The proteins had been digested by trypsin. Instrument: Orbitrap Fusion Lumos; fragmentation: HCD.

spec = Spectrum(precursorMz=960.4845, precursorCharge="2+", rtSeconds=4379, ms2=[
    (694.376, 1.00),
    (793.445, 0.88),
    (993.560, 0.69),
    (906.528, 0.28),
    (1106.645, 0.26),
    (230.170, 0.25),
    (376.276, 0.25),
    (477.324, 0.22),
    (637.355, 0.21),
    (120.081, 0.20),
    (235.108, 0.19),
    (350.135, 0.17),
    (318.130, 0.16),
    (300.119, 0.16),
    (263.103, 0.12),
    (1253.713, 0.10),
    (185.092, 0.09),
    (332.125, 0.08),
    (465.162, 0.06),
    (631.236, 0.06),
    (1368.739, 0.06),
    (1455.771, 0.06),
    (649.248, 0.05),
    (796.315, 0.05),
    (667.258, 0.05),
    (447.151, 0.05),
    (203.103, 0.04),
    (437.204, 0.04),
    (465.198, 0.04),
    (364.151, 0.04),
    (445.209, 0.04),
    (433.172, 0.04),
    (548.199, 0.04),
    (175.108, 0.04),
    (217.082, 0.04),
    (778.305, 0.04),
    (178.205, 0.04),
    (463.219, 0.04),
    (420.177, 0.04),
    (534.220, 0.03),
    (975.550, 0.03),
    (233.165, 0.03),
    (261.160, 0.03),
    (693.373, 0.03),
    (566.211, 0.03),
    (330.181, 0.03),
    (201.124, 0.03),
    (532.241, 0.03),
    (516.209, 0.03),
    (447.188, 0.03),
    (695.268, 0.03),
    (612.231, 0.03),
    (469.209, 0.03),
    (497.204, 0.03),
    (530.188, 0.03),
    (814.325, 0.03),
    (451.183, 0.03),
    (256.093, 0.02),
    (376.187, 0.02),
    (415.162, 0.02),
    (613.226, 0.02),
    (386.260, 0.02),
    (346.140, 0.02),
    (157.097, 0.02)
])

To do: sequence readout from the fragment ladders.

Neutral precursor mass: 1918.954 Da, from m/z 960.4845 at charge 2+.

y series, read from the C-terminus, beginning at water plus a proton (19.018):
y1 376.276: +357.258 = K(+229.16)
y2 477.324: +101.048 = T
y3 637.355: +160.031 = C(+57.02)
y4 694.376: +57.021 = G
y5 793.445: +99.069 = V
y6 906.528: +113.083 = L/I
y7 993.560: +87.032 = S
y8 1106.645: +113.085 = L/I
y9 1253.713: +147.068 = F
y10 1368.739: +115.026 = D
y11 1455.771: +87.032 = S
From the last y ion up to MH+: 464.19 = a gap, not read here

Reading from the N-terminal end, the b series starts at a proton (1.007):
b2 203.103: +202.096 = a gap that could be A + M, or T + T
b3 318.130: +115.027 = D
b4 465.198: +147.068 = F
b6 667.258: +202.060 = a gap that could be A + M, or D + S
b7 814.325: +147.067 = F

So far the sequence reads [202.096]DFSDFLSLVGC[+57.0215]TK[+229.1629], with masses in place of the unread parts. L stands for leucine or isoleucine, which have the same mass.

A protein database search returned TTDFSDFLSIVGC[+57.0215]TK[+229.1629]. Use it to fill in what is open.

TT accounts for the 202.096 gap (calc. 202.095).
The peptide's calculated mass is 1918.955 Da.

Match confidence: 0.99
Ion assignments:
376.276	y1
477.324	y2
637.355	y3
694.376	y4
793.445	y5
906.528	y6
993.560	y7
1106.645	y8
1253.713	y9
1368.739	y10
1455.771	y11
203.103	b2
318.130	b3
465.198	b4
667.258	b6
814.325	b7
975.550	y7-H2O
185.092	b2-H2O
300.119	b3-H2O
447.188	b4-H2O
534.220	b5-H2O
649.248	b6-H2O
796.315	b7-H2O
175.108	a2
437.204	a4
157.097	internal-VG
201.124	internal-LS
217.082	internal-TD
233.165	internal-FL-CO
235.108	internal-FS
261.160	internal-FL
263.103	internal-DF
332.125	internal-DFS-H2O
346.140	internal-TDF-H2O
350.135	internal-DFS
364.151	internal-TDF
376.187	internal-DFL
451.183	internal-TDFS
463.219	internal-SDFL
465.162	internal-DFSD
497.204	internal-FSDF
120.081	immonium F
230.170	intact tag